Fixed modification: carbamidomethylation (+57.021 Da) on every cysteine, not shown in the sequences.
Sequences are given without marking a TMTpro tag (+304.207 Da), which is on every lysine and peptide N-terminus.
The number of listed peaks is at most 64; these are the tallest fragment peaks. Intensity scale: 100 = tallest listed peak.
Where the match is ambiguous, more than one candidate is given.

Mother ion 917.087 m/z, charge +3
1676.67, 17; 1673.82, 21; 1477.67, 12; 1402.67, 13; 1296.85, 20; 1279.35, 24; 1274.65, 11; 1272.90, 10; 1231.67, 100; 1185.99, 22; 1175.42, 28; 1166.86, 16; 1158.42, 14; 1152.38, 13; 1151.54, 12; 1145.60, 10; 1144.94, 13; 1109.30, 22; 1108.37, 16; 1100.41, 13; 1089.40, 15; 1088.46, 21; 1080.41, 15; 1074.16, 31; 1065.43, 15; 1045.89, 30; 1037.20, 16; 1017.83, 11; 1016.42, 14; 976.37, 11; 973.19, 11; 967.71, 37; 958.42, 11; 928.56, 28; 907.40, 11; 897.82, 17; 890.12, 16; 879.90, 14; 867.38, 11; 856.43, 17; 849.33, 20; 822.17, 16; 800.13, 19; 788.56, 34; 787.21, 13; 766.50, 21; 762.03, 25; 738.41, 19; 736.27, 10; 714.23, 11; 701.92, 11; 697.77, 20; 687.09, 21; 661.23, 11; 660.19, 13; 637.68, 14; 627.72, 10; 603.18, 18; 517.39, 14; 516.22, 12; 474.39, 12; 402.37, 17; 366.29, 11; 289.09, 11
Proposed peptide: NGPLNESQEEEEDGEQGSNLNR
Estimated probability: 90%
Mods: only the fixed ones | Matched intensity: 20% | From protein: Serine/threonine-protein kinase TAO3 (Taok3, Q8BYC6) | Location: 318-339 | Organism: Mus musculus | Neutral mass: 2748.239 Da | Order taken from the database: N1-S7, Q8-E10, E12-E15, N21-R22
Annotation:
  289.09 y2
  402.37 y3
  516.22 y4
  603.18 y5
  660.19 y6
  766.50 b11 2+
  788.56 y7
  867.38 y15 2+
  1016.42 b7
  1045.89 b16 2+
  1074.16 b17 2+
  1402.67 b10

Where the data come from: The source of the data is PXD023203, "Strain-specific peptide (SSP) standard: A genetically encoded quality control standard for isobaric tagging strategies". Material from Mus musculus was analysed. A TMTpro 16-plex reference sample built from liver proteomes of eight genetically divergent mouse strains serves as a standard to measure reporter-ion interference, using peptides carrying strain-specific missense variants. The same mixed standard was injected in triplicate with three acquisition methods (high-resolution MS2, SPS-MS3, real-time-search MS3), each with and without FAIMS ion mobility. Experimental condition: material: liver; mixed channels: liver from 8 mouse strains (129S1/SvImJ, A/J, C57BL/6J, CAST/EiJ, NOD/ShiLtJ, NZO/HlLtJ, PWK/PhJ, WSB/EiJ). Digest: trypsin. Instrument: Orbitrap Eclipse; fragmentation: CID. Expect fragment mass errors of up to 0.5 m/z.